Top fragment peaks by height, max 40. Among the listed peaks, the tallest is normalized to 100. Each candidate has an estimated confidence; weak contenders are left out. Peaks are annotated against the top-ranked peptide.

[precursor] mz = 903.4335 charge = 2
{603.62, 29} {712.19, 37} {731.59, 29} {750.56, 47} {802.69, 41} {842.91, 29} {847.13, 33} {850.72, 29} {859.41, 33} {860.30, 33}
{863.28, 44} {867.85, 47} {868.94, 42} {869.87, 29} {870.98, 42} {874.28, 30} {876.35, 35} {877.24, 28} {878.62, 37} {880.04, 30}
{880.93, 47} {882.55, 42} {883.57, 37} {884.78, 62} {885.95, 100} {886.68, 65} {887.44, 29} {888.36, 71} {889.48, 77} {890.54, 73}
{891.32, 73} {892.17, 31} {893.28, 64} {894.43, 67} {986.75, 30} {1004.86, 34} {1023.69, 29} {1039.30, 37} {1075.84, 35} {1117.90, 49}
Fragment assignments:
| m/z | ion |
|---|---|
| 603.62 | y6 |
| 731.59 | y8 |
| 802.69 | y9 |
| 986.75 | y11 |
| 1117.90 | y12 |
| 1004.86 | b9 |
| 1075.84 | b10 |
Assignment: GNQM[Oxidation]EIMALAGASASPNK - tentative or GNQMEIM[Oxidation]ALAGASASPNK - speculative
The peaks do not settle the modification site.
Source protein: hydroxyethylthiazole kinase (SELMODRAFT_119740, D8RM94) | Position in protein: 133-150 | Taxon: Selaginella moellendorffii

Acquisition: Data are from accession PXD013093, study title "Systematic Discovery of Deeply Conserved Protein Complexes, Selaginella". The analysed material came from Selaginella moellendorffii. Conditions of this sample: run type: fraction series; material: green tissue; extract: native protein extract, size exclusion chromatography; fraction: SEC fraction 20. The digesting enzyme was trypsin. The mass spectrometer was Orbitrap Fusion Lumos. MS2 resolution: low (0.5 m/z tolerance).